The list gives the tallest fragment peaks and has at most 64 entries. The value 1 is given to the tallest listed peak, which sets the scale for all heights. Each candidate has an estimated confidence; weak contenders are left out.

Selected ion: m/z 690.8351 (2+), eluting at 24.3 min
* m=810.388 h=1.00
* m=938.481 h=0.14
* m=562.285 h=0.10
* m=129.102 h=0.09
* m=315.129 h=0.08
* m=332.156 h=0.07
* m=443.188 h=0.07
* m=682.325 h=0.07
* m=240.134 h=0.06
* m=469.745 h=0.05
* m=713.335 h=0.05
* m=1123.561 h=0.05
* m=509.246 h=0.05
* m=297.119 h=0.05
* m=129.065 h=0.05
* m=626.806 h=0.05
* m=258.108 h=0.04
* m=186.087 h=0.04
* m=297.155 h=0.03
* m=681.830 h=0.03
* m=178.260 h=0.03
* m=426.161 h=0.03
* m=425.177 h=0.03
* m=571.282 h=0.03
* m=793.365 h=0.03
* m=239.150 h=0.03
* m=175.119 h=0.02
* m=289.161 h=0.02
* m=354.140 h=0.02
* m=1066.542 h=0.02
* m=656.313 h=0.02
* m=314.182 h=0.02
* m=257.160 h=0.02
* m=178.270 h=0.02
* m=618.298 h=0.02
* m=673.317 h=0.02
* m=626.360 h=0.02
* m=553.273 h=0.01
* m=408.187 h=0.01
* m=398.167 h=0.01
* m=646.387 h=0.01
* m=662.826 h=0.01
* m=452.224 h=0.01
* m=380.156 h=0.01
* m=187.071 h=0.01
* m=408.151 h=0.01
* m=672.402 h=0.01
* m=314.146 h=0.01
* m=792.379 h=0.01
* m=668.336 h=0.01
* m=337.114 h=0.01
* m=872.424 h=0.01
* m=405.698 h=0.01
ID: GAEGQKPGFGYGGR
Confidence in the match: secure, 99%
Other contenders: -
Chemical formula: C60H89N19O19
Monoisotopic mass: 1379.6582 Da
Bonds covered: 11 of 13
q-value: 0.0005
Protein: Myelin basic protein (MBP, A0A8I5NVH2)
Residues: 290-303
Cleavage: one end was not made by the enzyme
Fragment matches:
129.065 b2
175.119 y1
186.087 int GQ
187.071 int EG
257.160 int QK
258.108 b3
289.161 y3
297.119 b4-H2O
314.182 int GQK
315.129 b4
405.698 y8++
425.177 b5-H2O
426.161 b5-NH3
443.188 b5
452.224 y4
469.745 y9++
509.246 y5
553.273 b6-H2O
562.285 y11++
571.282 b6
618.298 y12-NH3++
626.806 y12++
656.313 y6
668.336 b7
681.830 prec-H2O++
682.325 prec-NH3++
713.335 y7
793.365 y8-NH3
810.388 y8
872.424 b9
938.481 y9
1066.542 y10
1123.561 y11

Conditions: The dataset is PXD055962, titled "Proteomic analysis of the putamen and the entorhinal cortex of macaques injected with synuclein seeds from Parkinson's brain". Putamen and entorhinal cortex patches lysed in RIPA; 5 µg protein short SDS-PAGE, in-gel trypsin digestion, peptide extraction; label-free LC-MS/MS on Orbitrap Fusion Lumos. Sample conditions: organism: Papio (baboon). Digested with trypsin. Mass spectrometer Orbitrap Fusion Lumos, fragmentation HCD.